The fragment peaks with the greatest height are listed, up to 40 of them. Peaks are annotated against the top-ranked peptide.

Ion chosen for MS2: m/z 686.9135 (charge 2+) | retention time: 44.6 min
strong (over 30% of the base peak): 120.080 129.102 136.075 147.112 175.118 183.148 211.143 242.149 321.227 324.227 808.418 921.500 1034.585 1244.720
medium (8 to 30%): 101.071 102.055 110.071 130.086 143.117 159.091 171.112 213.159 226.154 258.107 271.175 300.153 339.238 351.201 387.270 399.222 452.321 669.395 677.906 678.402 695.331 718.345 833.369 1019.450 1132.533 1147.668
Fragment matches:
y1: 147.112
y3: 351.201
y6: 695.331
y7: 808.418
y8: 921.500
y9: 1034.585
y10: 1147.668
y11: 1244.720
b2: 226.154
b3: 339.238
b4: 452.321
y1-H2O: 129.102
y1-NH3: 130.086
b3-H2O: 321.227
precursor-H2O^2+: 677.906
precursor-NH3^2+: 678.402
int PI-CO: 183.148
int PI: 211.143
int PIL: 324.227
Imm-E: 102.055
Imm-F: 120.080
Call: KPILILNTEGFK
Confidence: 99%
Lower-ranked matches: none close
Mods: none | Formula: C65H109N15O17 | Mass error: -0.1 ppm | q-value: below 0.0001 | Observed mass: 1371.812 Da | Residues the ladder does not order: N7-E9, G10-F11

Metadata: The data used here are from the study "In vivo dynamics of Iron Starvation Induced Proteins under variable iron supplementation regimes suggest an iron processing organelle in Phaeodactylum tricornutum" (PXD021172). The material is from Phaeodactylum tricornutum. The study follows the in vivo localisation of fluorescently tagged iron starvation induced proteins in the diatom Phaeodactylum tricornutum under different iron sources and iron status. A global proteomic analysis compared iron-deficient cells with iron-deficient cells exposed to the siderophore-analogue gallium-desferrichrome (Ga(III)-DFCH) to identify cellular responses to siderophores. The enzyme used for digestion was trypsin. The instrument used was Q Exactive Plus.